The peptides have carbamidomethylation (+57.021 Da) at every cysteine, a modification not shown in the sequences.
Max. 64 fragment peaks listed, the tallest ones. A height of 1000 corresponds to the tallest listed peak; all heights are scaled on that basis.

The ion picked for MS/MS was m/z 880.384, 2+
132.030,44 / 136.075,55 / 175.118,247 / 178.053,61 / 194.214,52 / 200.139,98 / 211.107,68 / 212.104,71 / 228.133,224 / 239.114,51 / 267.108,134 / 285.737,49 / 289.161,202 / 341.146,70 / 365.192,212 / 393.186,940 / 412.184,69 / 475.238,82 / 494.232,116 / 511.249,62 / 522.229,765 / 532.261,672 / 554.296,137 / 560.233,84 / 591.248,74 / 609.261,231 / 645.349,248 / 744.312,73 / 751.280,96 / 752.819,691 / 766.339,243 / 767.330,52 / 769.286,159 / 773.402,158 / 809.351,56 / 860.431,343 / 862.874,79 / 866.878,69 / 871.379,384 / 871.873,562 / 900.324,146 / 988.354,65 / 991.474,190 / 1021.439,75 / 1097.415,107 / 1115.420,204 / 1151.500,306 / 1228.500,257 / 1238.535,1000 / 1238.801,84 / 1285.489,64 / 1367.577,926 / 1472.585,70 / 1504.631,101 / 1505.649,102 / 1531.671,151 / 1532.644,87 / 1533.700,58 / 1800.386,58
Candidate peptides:
* (+27.99)-NIHESCMSQIGWNR (prob. 0.90)
Modified residues: formylation on the N-terminus
Elemental formula: C72H110N24O24S2
Share of listed intensity explained: 82%
Cleavages seen: 12 of 13
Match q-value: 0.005
Protein: Glucose-6-phosphate 1-dehydrogenase (G6PD, P11413)
Neutral mass: 1758.753 Da
Residues the ladder does not order: N1-I2
Labelled peaks:
  175.118 y1+
  228.133 a2+
  239.114 internal HE-CO
  267.108 internal HE
  289.161 y2+
  365.192 a3+
  393.186 b3+
  475.238 y3+
  494.232 a4+
  522.229 b4+
  532.261 y4+
  591.248 b5-H2O+
  609.261 b5+
  645.349 y5+
  744.312 y12-NH3++
  751.280 b6-H2O+
  752.819 y12++
  769.286 b6+
  773.402 y6+
  860.431 y7+
  871.379 precursor-H2O++
  871.873 precursor-NH3++
  900.324 b7+
  991.474 y8+
  1097.415 b9-H2O+
  1115.420 b9+
  1151.500 y9+
  1228.500 b10+
  1238.535 y10+
  1367.577 y11+
  1504.631 y12+

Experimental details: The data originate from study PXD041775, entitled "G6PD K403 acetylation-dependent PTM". Species sampled: Homo sapiens. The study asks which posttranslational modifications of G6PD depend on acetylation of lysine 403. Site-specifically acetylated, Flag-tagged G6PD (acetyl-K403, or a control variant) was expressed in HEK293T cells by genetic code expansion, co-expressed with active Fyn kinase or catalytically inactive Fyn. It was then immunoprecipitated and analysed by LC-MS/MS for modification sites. Recorded for this sample: strain: HEK293T; material: immunoprecipitated Flag-tagged G6PD (gel band); extract: anti-Flag immunoprecipitation, in-gel tryptic digest. The peptides result from digestion with trypsin. How were the spectra acquired? On Q Exactive, using HCD.